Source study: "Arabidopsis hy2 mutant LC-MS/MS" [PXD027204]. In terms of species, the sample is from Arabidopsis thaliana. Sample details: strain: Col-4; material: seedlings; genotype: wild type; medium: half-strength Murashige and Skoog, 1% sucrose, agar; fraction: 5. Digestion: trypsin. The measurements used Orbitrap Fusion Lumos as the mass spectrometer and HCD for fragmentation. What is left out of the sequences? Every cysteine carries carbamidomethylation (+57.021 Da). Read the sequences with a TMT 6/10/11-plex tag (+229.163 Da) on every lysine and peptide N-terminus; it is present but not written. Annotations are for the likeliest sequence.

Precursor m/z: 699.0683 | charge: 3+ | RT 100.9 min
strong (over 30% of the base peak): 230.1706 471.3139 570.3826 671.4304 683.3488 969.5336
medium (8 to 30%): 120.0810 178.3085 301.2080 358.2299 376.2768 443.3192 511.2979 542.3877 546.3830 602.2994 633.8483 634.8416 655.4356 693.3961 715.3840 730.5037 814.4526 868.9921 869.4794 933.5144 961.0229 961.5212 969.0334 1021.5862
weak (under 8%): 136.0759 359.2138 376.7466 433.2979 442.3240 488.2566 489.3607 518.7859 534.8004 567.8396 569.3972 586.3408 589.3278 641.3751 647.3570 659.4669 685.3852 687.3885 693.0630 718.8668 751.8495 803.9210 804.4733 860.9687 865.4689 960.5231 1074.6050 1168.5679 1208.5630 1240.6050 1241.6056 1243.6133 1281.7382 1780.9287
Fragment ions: y1+ (376.2768); y2+ (489.3607); y3+ (546.3830); y4+ (659.4669); y5+ (730.5037); y8+ (1021.5862); y8++ (511.2979); y9++ (567.8396); y10+ (1281.7382); y10++ (641.3751); y13++ (804.4733); y14++ (868.9921); b1+ (359.2138); b2+ (488.2566); b3+ (602.2994); b4+ (715.3840); b5+ (814.4526); b6+ (961.5212); b7+ (1074.6050); a4+ (687.3885); parent-H2O+++ (693.0630); parent-NH3+++ (693.3961); imm(F) (120.0810); cleaved tag (230.1706)
Proposed peptide: EENLVFLPGDALGLK plus a sodium ion in place of a proton (+21.982 Da), site not determined, 90%
Precursor neutral mass: 2094.183 Da